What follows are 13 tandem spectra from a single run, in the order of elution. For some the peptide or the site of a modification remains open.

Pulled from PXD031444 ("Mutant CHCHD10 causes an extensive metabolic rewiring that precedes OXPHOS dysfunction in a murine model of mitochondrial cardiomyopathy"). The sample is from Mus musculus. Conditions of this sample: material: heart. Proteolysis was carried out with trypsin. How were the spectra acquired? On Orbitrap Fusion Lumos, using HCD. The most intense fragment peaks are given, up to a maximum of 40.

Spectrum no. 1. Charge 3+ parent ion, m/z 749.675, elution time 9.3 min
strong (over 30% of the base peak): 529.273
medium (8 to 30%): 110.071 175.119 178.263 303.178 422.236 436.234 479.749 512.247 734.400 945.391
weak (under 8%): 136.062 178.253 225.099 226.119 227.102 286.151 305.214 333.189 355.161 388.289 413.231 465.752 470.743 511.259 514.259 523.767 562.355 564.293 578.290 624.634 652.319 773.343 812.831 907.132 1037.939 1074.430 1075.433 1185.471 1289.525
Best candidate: [+304.2071]-KEGDHSSQEGDEDPEQR
Posterior probability: 95%
Modifications: a TMTpro tag on the N-terminus
Molecular formula: C83[13C]7H140N26[15N]2O39
Matched intensity: 76%
Bond coverage: 10 of 16
Source protein: Histidine-rich calcium-binding protein (Hrc, Q9WVE4)
Protein positions: 522-538
Measured neutral mass: 2246.003 Da
What each peak is:
| m/z | ion |
|---|---|
| 175.119 | y1 |
| 303.178 | y2 |
| 529.273 | y4 |
| 773.343 | y6 |
| 945.391 | y8 |
| 1074.430 | y9 |
| 1289.525 | y11 |
| 562.355 | b2 |
| 734.400 | b4 |
| 436.234 | b5^2 |
| 479.749 | b6^2 |
| 286.151 | y2-NH3 |
| 511.259 | y4-H2O |
| 512.247 | y4-NH3 |
| 1185.471 | y10-NH3 |
| 470.743 | b6-H2O^2 |
| 514.259 | b7-H2O^2 |
| 578.290 | b8-H2O^2 |
| 225.099 | int(HS) |
| 227.102 | int(PE) |
| 355.161 | int(PEQ) |
| 110.071 | immonium H |
| 305.214 | whole tag |
| 1075.433 | y9+i |

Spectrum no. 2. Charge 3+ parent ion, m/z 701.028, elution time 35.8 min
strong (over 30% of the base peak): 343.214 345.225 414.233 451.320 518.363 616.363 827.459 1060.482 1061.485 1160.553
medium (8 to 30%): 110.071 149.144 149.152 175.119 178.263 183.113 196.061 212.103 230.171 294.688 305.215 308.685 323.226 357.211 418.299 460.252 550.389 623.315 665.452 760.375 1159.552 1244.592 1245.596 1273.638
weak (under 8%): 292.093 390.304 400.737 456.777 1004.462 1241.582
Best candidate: [+304.2071]-H[+15.9949]EQNIDC[+57.0215]GGGYVK[+304.2071]
Posterior probability: 35%
Measured neutral mass: 2100.062 Da
What each peak is:
| m/z | ion |
|---|---|
| 451.320 | y1 |
| 550.389 | y2 |
| 1159.552 | y8 |
| 110.071 | immonium H |
| 305.215 | whole tag |

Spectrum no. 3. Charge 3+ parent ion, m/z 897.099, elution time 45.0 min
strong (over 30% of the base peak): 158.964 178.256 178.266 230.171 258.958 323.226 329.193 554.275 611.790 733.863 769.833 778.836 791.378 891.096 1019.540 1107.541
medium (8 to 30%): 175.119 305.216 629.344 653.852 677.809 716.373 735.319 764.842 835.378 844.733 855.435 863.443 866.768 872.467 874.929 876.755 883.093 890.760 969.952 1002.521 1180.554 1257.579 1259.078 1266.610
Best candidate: [+304.2071]-RC[+57.0215]EELDDC[+57.0215]SSIFSGVGSRPGR with an M+1 precursor
Posterior probability: 99%
Modifications: a TMTpro tag on the N-terminus, carbamidomethylation on C2 and carbamidomethylation on C8
Molecular formula: C103[13C]7H179N33[15N]2O39S2
Matched intensity: 61%
Bond coverage: 11 of 20
Source protein: Unconventional myosin-XVIIIa (Myo18a, A0A4Y5WWJ7)
Protein positions: 2052-2072
Measured neutral mass: 2688.275 Da (M+1 peak)
What each peak is:
| m/z | ion |
|---|---|
| 175.119 | y1 |
| 329.193 | y3 |
| 629.344 | y6 |
| 872.467 | y9 |
| 1019.540 | y10 |
| 653.852 | y13^2 |
| 733.863 | y14^2 |
| 791.378 | y15^2 |
| 969.952 | y18^2 |
| 1107.541 | b6 |
| 554.275 | b6^2 |
| 611.790 | b7^2 |
| 735.319 | b9^2 |
| 778.836 | b10^2 |
| 835.378 | b11^2 |
| 1180.554 | b18^2 |
| 1257.579 | b20^2 |
| 855.435 | y9-NH3 |
| 1002.521 | y10-NH3 |
| 769.833 | b10-H2O^2 |
| 890.760 | p-H2O^3 |
| 891.096 | p-NH3^3 |
| 305.216 | whole tag |

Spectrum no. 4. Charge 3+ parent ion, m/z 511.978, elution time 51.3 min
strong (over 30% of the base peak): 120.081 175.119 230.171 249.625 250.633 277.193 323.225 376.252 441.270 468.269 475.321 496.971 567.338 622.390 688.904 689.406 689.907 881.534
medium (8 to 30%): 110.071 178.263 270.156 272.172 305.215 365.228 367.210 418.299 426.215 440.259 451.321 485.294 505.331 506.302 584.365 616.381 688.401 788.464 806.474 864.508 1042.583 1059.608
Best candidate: [+304.2071]-AVFQSIVGRPR
Posterior probability: 75%
Measured neutral mass: 1532.912 Da
What each peak is:
| m/z | ion |
|---|---|
| 175.119 | y1 |
| 272.172 | y2 |
| 485.294 | y4 |
| 584.365 | y5 |
| 1059.608 | y9 |
| 376.252 | b1 |
| 475.321 | b2 |
| 622.390 | b3 |
| 468.269 | y4-NH3 |
| 567.338 | y5-NH3 |
| 1042.583 | y9-NH3 |
| 506.302 | p-NH3^3 |
| 120.081 | immonium F |
| 305.215 | whole tag |

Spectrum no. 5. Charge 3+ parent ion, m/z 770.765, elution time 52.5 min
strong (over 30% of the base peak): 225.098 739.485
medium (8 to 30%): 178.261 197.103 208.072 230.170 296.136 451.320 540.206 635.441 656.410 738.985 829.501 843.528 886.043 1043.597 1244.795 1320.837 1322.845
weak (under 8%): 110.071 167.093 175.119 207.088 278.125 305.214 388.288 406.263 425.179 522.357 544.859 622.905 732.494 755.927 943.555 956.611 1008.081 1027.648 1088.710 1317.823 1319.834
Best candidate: SHAEDLGNLEGVK[+304.2071]PAVLTR
Posterior probability: 99%
Modifications: a TMTpro tag on K13
Molecular formula: C94[13C]7H169N27[15N]2O32
Matched intensity: 45%
Bond coverage: 9 of 18
Source protein: Band 3 anion transport protein (Slc4a1, P04919)
Protein positions: 176-194
Measured neutral mass: 2309.273 Da
What each peak is:
| m/z | ion |
|---|---|
| 175.119 | y1 |
| 656.410 | y6 |
| 1088.710 | y7 |
| 544.859 | y7^2 |
| 1244.795 | y9 |
| 622.905 | y9^2 |
| 829.501 | y13^2 |
| 886.043 | y14^2 |
| 943.555 | y15^2 |
| 1008.081 | y16^2 |
| 1043.597 | y17^2 |
| 225.098 | b2 |
| 296.136 | b3 |
| 425.179 | b4 |
| 540.206 | b5 |
| 207.088 | b2-H2O |
| 278.125 | b3-H2O |
| 197.103 | a2 |
| 110.071 | immonium H |
| 305.214 | whole tag |

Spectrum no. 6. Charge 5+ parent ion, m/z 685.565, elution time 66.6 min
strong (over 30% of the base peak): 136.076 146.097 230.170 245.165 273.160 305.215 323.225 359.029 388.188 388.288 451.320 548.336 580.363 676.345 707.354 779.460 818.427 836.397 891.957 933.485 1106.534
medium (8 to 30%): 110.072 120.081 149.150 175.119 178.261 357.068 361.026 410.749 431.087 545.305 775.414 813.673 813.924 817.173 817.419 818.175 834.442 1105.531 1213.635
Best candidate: [+304.2071]-GTEDELDK[+304.2071]YSEALK[+304.2071]DAQEK[+304.2071] with a calcium ion in place of two protons (+37.947 Da); the site is not settled
Posterior probability: 40%
Measured neutral mass: 3422.789 Da
What each peak is:
| m/z | ion |
|---|---|
| 451.320 | y1 |
| 580.363 | y2 |
| 779.460 | y4 |
| 707.354 | b4 |
| 836.397 | b5 |
| 136.076 | immonium Y |
| 305.215 | whole tag |

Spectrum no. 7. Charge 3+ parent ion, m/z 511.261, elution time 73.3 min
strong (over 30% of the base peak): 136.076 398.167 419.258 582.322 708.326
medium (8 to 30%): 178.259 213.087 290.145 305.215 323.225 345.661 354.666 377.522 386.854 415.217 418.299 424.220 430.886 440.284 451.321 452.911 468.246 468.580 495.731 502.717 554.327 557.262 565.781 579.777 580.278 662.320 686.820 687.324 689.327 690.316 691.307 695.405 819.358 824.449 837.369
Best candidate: none found
Measured neutral mass: 1530.761 Da

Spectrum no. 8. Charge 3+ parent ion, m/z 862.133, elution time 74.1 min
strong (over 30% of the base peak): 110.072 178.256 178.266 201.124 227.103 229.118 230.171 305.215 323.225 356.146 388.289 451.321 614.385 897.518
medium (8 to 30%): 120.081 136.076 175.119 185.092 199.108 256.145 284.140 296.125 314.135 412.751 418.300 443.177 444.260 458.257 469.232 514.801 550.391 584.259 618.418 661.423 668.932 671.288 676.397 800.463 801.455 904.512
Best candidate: DISPEEIDLK[+304.2071]NEPWYK[+304.2071]
Posterior probability: 90%
Modifications: a TMTpro tag on K10 and a TMTpro tag on K16
Molecular formula: C106[13C]14H184N22[15N]4O36
Matched intensity: 53%
Bond coverage: 6 of 15
Source protein: Sorbin and SH3 domain-containing protein 1 (Sorbs1, Q62417)
Protein positions: 343-358
Measured neutral mass: 2583.377 Da
What each peak is:
| m/z | ion |
|---|---|
| 451.321 | y1 |
| 614.385 | y2 |
| 800.463 | y3 |
| 897.518 | y4 |
| 229.118 | b2 |
| 671.288 | b6 |
| 201.124 | a2 |
| 296.125 | int(SPE-H2O) |
| 314.135 | int(SPE) |
| 356.146 | int(PEE) |
| 443.177 | int(SPEE) |
| 469.232 | int(PEEI) |
| 584.259 | int(PEEID) |
| 661.423 | int(DLK[+304.2071]) |
| 676.397 | int(K[+304.2071]NE) |
| 136.076 | immonium Y |
| 305.215 | whole tag |

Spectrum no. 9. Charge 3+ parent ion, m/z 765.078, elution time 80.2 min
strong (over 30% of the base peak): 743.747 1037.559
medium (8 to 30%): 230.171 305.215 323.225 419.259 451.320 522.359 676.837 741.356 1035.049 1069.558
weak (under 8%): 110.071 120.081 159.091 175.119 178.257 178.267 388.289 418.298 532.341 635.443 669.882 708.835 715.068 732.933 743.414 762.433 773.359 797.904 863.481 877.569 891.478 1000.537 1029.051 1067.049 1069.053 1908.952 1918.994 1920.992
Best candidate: [+304.2071]-NLTEEM[+15.9949]AGLDEIIAK[+304.2071] with a sodium ion in place of a proton (+21.982 Da) (unlocalised)
Posterior probability: 40%
Measured neutral mass: 2292.212 Da
What each peak is:
| m/z | ion |
|---|---|
| 451.320 | y1 |
| 522.359 | y2 |
| 635.443 | y3 |
| 419.259 | b1 |
| 532.341 | b2 |
| 762.433 | b4 |
| 891.478 | b5 |
| 863.481 | a5 |
| 743.747 | p-CH4SO^3 |
| 305.215 | whole tag |

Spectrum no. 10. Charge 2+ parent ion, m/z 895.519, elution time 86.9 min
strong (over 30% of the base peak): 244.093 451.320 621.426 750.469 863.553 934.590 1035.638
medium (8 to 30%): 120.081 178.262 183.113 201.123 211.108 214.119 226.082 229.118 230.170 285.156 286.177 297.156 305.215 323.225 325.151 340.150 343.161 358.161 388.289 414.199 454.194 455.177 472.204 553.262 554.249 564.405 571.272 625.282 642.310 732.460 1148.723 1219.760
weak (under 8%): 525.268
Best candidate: EVENVAITALEGLK[+304.2071]
Posterior probability: 99%
Modifications: a TMTpro tag on K14
Molecular formula: C73[13C]7H137N17[15N]2O26
Matched intensity: 90%
Bond coverage: 12 of 13
Source protein: Creatine kinase S-type, mitochondrial (Ckmt2, Q6P8J7)
Protein positions: 187-200
Measured neutral mass: 1789.023 Da
What each peak is:
| m/z | ion |
|---|---|
| 451.320 | y1 |
| 564.405 | y2 |
| 621.426 | y3 |
| 750.469 | y4 |
| 863.553 | y5 |
| 934.590 | y6 |
| 1035.638 | y7 |
| 1148.723 | y8 |
| 1219.760 | y9 |
| 229.118 | b2 |
| 358.161 | b3 |
| 472.204 | b4 |
| 571.272 | b5 |
| 642.310 | b6 |
| 732.460 | y4-H2O |
| 211.108 | b2-H2O |
| 340.150 | b3-H2O |
| 454.194 | b4-H2O |
| 455.177 | b4-NH3 |
| 553.262 | b5-H2O |
| 554.249 | b5-NH3 |
| 625.282 | b6-NH3 |
| 201.123 | a2 |
| 214.119 | int(NV) |
| 226.082 | int(EN-H2O) |
| 244.093 | int(EN) |
| 285.156 | int(NVA) |
| 286.177 | int(AIT) |
| 325.151 | int(VEN-H2O) |
| 343.161 | int(VEN) |
| 414.199 | int(ENVA) |
| 305.215 | whole tag |

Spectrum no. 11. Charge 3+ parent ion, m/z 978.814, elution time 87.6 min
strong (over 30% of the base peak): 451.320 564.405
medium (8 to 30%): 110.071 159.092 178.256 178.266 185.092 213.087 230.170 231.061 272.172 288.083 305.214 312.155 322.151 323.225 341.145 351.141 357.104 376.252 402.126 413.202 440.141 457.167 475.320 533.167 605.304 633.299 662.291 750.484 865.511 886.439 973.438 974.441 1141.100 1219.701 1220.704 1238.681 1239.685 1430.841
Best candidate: DDGNMPDVPSHPQDPLGPSLDWLK[+304.2071]
Posterior probability: 90%
Modifications: a TMTpro tag on K24
Molecular formula: C123[13C]7H197N31[15N]2O42S
Matched intensity: 63%
Bond coverage: 9 of 23
Source protein: NADH dehydrogenase [ubiquinone] 1 alpha subcomplex subunit 3 (Ndufa3, Q9CQ91)
Protein positions: 59-82
Measured neutral mass: 2933.420 Da
What each peak is:
| m/z | ion |
|---|---|
| 451.320 | y1 |
| 564.405 | y2 |
| 750.484 | y3 |
| 865.511 | y4 |
| 1219.701 | y8 |
| 231.061 | b2 |
| 288.083 | b3 |
| 402.126 | b4 |
| 533.167 | b5 |
| 185.092 | int(PS) |
| 213.087 | int(PD) |
| 312.155 | int(PDV) |
| 322.151 | int(PSH) |
| 341.145 | int(PQD) |
| 413.202 | int(PSLD) |
| 633.299 | int(PDVPSH) |
| 662.291 | int(PSHPQD) |
| 110.071 | immonium H |
| 159.092 | immonium W |
| 305.214 | whole tag |
| 1220.704 | y8+i |

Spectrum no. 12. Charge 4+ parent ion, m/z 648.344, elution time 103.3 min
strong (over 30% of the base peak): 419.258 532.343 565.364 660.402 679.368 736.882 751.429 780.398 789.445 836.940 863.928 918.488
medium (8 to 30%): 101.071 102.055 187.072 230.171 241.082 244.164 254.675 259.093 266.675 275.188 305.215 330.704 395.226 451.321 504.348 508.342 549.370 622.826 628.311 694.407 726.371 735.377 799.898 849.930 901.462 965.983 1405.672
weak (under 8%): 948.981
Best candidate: [+304.2071]-NLQEEISDLTEQLGEGGK[+304.2071] with a sodium ion in place of a proton (+21.982 Da) (unlocalised)
Posterior probability: 90%
Source protein: Myosin-6 (Myh6, Q02566)
Protein positions: 1506-1523
Measured neutral mass: 2589.347 Da
What each peak is:
| m/z | ion |
|---|---|
| 451.321 | y1 |
| 508.342 | y2 |
| 254.675 | y2^2 |
| 565.364 | y3 |
| 694.407 | y4 |
| 751.429 | y5 |
| 622.826 | y9^2 |
| 679.368 | y10^2 |
| 736.882 | y11^2 |
| 780.398 | y12^2 |
| 836.940 | y13^2 |
| 901.462 | y14^2 |
| 965.983 | y15^2 |
| 419.258 | b1 |
| 532.343 | b2 |
| 660.402 | b3 |
| 789.445 | b4 |
| 918.488 | b5 |
| 504.348 | a2 |
| 187.072 | int(GE) |
| 241.082 | int(EE-H2O) |
| 259.093 | int(EE) |
| 101.071 | immonium Q |
| 102.055 | immonium E |
| 305.215 | whole tag |

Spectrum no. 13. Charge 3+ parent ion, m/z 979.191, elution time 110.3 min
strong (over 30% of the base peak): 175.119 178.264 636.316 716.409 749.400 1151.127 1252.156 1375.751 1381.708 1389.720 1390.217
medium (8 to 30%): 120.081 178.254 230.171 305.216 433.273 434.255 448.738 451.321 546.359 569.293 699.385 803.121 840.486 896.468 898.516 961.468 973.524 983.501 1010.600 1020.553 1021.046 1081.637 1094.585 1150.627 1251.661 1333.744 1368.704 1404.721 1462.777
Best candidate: [+304.2071]-ESDLFSTATSLSPFYLRPPSFLR
Posterior probability: 90%
Modifications: a TMTpro tag on the N-terminus
Molecular formula: C130[13C]7H208N30[15N]2O39
Matched intensity: 43%
Bond coverage: 7 of 22
Source protein: Alpha-crystallin B chain (Cryab, P23927)
Protein positions: 34-56
Measured neutral mass: 2934.551 Da
What each peak is:
| m/z | ion |
|---|---|
| 175.119 | y1 |
| 716.409 | y6 |
| 1020.553 | y18^2 |
| 1150.627 | y20^2 |
| 1251.661 | y22^2 |
| 434.255 | b1 |
| 636.316 | b3 |
| 749.400 | b4 |
| 896.468 | b5 |
| 983.501 | b6 |
| 699.385 | y6-NH3 |
| 1375.751 | y11-NH3 |
| 1462.777 | y12-NH3 |
| 120.081 | immonium F |
| 305.216 | whole tag |
| 1021.046 | y18^2+i |